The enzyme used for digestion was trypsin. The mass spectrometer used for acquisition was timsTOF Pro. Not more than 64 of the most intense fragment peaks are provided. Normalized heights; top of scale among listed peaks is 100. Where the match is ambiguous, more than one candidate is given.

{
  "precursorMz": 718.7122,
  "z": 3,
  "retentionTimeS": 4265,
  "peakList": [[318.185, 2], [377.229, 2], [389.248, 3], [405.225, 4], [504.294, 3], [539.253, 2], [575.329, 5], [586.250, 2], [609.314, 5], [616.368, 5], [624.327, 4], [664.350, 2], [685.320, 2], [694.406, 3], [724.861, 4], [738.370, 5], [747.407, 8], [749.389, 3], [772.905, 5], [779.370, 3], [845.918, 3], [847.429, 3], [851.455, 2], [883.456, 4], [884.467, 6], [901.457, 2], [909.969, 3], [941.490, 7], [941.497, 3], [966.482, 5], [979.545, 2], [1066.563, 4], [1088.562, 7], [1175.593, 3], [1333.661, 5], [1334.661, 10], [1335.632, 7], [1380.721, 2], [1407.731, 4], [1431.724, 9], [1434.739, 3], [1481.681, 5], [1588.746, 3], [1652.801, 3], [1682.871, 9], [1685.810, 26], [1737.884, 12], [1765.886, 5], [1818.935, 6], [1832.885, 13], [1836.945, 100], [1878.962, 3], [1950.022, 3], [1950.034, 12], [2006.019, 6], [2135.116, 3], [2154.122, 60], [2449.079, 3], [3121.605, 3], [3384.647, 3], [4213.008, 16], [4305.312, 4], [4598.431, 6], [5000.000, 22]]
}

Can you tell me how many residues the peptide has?
Residue count: 20.

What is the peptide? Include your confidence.
FGLPGHIVASSFGHMNLLEK
Confidence: 0.99
Not ruled out: -

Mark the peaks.
616.368 is y5 | 747.407 is y6 | 884.467 is y7 | 941.490 is y8 | 1088.562 is y9 | 1175.593 is y10 | 1333.661 is y12 | 1682.871 is y15 | 1836.945 is y17 | 1950.022 is y18 | 318.185 is b3 | 609.314 is b6 | 979.545 is b10 | 1066.563 is b11 | 1407.731 is b14 | 1652.801 is b16 | 1765.886 is b17 | 883.456 is b17^2 | 1878.962 is b18 | 1818.935 is y17-18 | 909.969 is y17-18^2 | 1737.884 is a17 | 2154.122 is parent | 405.225 is internal LPGH | 504.294 is internal PGHIV | 575.329 is internal PGHIVA

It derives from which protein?
pantothenate kinase (OXD698_LOCUS26289, A0A819KEP0, Adineta steineri), residues 451 to 470; the same sequence is also encoded elsewhere (other genes: 6).

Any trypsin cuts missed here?
No.

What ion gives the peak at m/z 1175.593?
m/z 1175.593 is labelled y10, which refers to the last 10 residues (SFGHMNLLEK), charge 1+.